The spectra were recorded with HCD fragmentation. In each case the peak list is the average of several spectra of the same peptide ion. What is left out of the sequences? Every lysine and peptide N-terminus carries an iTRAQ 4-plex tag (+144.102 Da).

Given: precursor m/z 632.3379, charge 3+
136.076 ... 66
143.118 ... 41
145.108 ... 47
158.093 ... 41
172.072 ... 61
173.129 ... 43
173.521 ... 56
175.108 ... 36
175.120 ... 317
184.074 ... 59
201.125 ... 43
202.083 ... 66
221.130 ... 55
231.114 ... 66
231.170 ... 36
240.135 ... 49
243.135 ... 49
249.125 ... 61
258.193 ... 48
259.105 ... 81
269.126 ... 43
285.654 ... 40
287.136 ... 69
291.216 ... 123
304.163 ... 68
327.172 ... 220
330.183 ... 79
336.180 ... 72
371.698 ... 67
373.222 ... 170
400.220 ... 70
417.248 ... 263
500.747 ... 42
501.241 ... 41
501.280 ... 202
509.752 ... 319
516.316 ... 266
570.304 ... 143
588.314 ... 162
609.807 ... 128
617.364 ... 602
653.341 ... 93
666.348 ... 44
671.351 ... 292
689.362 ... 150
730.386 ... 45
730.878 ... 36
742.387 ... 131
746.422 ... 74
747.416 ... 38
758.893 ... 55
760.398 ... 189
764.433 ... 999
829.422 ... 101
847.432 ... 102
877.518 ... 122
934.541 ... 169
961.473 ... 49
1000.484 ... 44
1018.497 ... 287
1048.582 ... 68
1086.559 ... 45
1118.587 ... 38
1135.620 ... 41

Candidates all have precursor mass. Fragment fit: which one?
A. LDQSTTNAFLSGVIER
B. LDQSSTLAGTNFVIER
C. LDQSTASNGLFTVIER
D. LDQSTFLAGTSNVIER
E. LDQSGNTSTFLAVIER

The peptide is LDQSTASNGLFTVIER (C). Totals of matched b and y ions: 9 for A, 9 for B, 19 for C, 9 for D and 8 for E.

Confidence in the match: 0.99
Fragment matches:
175.120 → y1
304.163 → y2
417.248 → y3
516.316 → y4
617.364 → y5
764.433 → y6
877.518 → y7
934.541 → y8
1048.582 → y9
1135.620 → y10
258.193 → b1
373.222 → b2
501.280 → b3
588.314 → b4
689.362 → b5
760.398 → b6
847.432 → b7
961.473 → b8
1018.497 → b9
158.093 → y1-NH3
287.136 → y2-NH3
400.220 → y3-NH3
746.422 → y6-H2O
1118.587 → y10-NH3
570.304 → b4-H2O
671.351 → b5-H2O
742.387 → b6-H2O
829.422 → b7-H2O
1000.484 → b9-H2O
172.072 → int. NG
173.129 → int. TV-CO
184.074 → int. SN-H2O
201.125 → int. TV
202.083 → int. SN
221.130 → int. FT-CO
231.114 → int. FT-H2O
243.135 → int. IE
249.125 → int. FT
259.105 → int. SNG
145.108 → tag ion
747.416 → y6-H2O isotope